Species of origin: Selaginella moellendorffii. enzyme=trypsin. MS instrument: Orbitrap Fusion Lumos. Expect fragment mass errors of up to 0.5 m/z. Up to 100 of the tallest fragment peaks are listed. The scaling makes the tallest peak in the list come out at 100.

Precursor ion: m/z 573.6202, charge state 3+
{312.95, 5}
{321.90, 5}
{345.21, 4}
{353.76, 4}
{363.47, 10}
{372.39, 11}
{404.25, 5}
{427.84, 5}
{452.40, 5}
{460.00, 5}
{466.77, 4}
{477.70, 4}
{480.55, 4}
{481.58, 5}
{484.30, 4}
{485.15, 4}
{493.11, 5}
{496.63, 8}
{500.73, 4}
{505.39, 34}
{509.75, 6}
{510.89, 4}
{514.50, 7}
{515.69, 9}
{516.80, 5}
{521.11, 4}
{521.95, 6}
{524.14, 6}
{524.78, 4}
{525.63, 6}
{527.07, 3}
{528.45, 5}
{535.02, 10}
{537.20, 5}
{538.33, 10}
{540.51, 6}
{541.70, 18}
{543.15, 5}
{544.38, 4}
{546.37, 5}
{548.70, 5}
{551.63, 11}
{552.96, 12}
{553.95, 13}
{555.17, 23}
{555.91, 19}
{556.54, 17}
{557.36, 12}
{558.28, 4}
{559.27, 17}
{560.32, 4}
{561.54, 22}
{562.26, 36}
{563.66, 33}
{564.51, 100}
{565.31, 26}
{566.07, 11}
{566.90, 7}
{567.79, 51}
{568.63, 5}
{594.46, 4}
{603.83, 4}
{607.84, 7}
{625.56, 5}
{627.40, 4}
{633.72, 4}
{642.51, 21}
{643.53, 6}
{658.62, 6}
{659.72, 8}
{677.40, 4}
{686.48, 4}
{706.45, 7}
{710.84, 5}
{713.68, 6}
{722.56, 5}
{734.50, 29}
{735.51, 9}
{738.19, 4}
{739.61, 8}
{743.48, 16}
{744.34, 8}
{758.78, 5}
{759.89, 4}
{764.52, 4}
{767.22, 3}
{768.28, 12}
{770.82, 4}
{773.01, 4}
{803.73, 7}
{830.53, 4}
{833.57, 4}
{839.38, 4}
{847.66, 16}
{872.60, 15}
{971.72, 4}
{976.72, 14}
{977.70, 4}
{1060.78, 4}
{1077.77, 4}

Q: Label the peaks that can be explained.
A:
y4: 505.39
y5 +H: 642.51
y6 +T: 743.48
y6^2: 372.39
y7 +E: 872.60
b4: 514.50
b6 +GY: 734.50
b7 +L: 847.66
b8 +E: 976.72
b9 +T: 1077.77
prec-H2O^3: 567.79
y5 iso1: 643.53
b6 iso1: 735.51
y6 iso1: 744.34
b8 iso1: 977.70

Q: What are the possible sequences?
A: RVEEGYLETHTQTR
Confidence: 0.99

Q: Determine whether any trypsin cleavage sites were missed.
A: The count is 1, after R1.

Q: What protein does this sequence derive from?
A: AAA+ ATPase domain-containing protein (SELMODRAFT_93405, D8RH89), residues 688 to 701 (shared; other genes: 1).

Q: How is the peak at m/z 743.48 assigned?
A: That's y6 at m/z 743.48, in other words the last 6 residues (THTQTR), charge 1+.